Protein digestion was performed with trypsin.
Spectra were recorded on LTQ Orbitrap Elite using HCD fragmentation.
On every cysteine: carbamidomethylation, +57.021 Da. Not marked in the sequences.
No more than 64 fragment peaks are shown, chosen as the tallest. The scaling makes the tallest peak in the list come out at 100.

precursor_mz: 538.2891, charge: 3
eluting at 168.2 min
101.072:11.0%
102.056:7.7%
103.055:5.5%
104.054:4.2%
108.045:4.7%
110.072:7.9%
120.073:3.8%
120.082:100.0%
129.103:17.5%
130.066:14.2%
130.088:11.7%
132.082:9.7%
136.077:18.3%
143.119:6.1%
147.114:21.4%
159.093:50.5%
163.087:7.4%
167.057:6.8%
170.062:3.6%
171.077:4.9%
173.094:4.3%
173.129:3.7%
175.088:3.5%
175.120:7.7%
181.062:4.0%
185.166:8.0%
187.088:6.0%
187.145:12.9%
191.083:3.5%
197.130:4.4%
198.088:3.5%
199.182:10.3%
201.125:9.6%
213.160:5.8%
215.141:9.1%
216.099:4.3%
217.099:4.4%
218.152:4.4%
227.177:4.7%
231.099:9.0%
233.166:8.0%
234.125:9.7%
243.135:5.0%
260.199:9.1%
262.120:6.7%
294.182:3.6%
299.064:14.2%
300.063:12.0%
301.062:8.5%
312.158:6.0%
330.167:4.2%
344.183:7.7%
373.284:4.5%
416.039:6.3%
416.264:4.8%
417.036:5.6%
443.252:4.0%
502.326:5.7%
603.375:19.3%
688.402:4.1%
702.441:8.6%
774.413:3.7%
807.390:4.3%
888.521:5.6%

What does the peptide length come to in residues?
Its length is 14 residues.

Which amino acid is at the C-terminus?
Lysine, symbol K.

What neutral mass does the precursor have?
Taking the proton mass 1.00728 off the m/z and then multiplying by 3 gives 1611.845 Da.

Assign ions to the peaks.
147.114 is y1; 260.199 is y2; 373.284 is y3; 187.145 is y3 2+; 502.326 is y4; 603.375 is y5; 702.441 is y6; 888.521 is y7; 262.120 is b2; 129.103 is y1-H2O; 130.088 is y1-NH3; 234.125 is a2; 173.129 is int VT-CO; 198.088 is int SAG-H2O; 199.182 is int LL-CO; 201.125 is int VT; 215.141 is int EL-CO; 216.099 is int SAG; 227.177 is int LL; 231.099 is int TE; 243.135 is int EL; 312.158 is int VTE-H2O; 330.167 is int VTE; 344.183 is int TEL; 443.252 is int VTEL; 102.056 is imm(E); 120.082 is imm(F); 159.093 is imm(W)

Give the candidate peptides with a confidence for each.
NFTSAGFWVTELLK, 0.99

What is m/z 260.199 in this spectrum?
The peak at m/z 260.199 is the ion y2, which here means the last 2 residues (LK), charge 1+.

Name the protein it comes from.
enoyl-[acyl-carrier-protein] reductase (ETR1, A0A1D8PIW1), residues 293 to 306.

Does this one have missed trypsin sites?
No, none.

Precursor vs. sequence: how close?
Since the calculated m/z is 538.2838, the error works out to +9.8 ppm.